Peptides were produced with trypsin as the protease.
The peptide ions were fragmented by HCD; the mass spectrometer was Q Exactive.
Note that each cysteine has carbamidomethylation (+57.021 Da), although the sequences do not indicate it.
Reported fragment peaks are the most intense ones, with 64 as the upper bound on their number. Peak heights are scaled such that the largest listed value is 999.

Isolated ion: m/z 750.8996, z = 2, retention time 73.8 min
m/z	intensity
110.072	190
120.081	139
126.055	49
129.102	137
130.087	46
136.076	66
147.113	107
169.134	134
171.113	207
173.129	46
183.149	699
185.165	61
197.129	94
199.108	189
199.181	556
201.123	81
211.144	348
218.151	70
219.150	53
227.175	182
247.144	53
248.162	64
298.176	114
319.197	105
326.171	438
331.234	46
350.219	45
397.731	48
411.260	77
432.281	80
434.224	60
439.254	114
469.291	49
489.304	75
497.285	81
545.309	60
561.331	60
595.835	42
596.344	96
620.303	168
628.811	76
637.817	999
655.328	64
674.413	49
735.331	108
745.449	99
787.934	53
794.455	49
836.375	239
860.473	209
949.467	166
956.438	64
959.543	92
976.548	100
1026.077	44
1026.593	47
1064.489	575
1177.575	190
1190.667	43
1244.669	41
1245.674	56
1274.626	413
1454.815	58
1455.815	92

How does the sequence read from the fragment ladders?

Precursor: m/z 750.8996; charge: 2+; neutral mass: 1499.785 Da.

y ladder, starting at 19.018 for water plus a proton, read from the C-terminus:
y1 147.113: +128.095 = K
y2 248.162: +101.049 = T
y3 319.197: +71.035 = A
y4 434.224: +115.027 = D
y5 620.303: +186.079 = W
y6 735.331: +115.028 = D
y7 836.375: +101.044 = T
y8 949.467: +113.092 = L/I
y9 1064.489: +115.022 = D
y10 1177.575: +113.086 = L/I
y11 1274.626: +97.051 = P
From the final y ion to the full peptide (MH+): 226.17 = possibly L/I + L/I

That gives [226.17]PLDLTDWDATK; these steps do not settle the rest. I and L are not distinguished.

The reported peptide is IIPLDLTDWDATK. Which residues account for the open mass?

II accounts for the 226.17 gap (calc. 226.168).
Its calculated mass is 1499.787 Da, and the precursor gives 1499.785.

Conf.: confident
Interpreted peaks: y11++ (637.817) | internal IP-CO (183.149) | y9 (1064.489) | a2 (199.181) | internal PLD (326.171) | y11 (1274.626) | internal IP (211.144) | y7 (836.375) | y10 (1177.575) | b2 (227.175) | y5 (620.303) | y8 (949.467) | y1-H2O (129.102) | internal IPLD (439.254) | y6 (735.331) | y1 (147.113) | y3 (319.197) | y11-H2O++ (628.811) | internal PLDLTD (655.328) | y2 (248.162) | y4 (434.224) | y1-NH3 (130.087)